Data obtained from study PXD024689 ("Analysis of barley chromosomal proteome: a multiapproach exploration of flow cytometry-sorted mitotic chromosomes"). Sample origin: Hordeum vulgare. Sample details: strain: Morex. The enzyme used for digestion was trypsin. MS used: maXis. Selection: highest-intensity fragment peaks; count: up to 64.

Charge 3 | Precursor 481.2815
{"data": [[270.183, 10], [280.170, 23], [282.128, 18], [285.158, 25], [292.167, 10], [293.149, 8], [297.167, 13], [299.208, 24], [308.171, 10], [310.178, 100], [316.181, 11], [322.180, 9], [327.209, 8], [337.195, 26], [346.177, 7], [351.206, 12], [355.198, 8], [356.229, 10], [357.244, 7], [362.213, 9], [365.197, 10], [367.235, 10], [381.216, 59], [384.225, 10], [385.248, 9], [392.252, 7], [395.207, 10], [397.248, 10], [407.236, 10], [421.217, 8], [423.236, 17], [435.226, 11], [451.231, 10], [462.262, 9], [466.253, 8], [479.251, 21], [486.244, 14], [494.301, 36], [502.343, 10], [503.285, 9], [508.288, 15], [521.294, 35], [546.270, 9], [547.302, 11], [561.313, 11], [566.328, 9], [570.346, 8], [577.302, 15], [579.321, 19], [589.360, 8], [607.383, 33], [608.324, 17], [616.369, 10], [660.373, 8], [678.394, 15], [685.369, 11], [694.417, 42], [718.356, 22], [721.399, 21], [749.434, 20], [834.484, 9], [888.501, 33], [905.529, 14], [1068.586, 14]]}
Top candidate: NLGVGLGHSLLAYK
Confidence in the match: 0.99
Next best: nothing close
Chemical formula: C66H108N18O18
Calculated monoisotopic mass: 1440.8089 Da
Matched intensity: 46%
Bond coverage: 8 of 13
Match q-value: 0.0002
From protein: Adenylosuccinate lyase (LOC123448800, A0A8I6X264)
Taxon: Hordeum vulgare
Annotation:
mz,ion
270.183,LGV internal
285.158,b3
292.167,y2-H2O
293.149,y2-NH3
308.171,LGH internal
310.178,y2
356.229,a4
365.197,GLGH internal
381.216,y3
384.225,b4
385.248,SLLA internal
395.207,LGHS internal
407.236,y7-H2O++
423.236,b5-H2O
466.253,b10-NH3++
494.301,y4
521.294,y10-NH3++
607.383,y5
694.417,y6
888.501,y8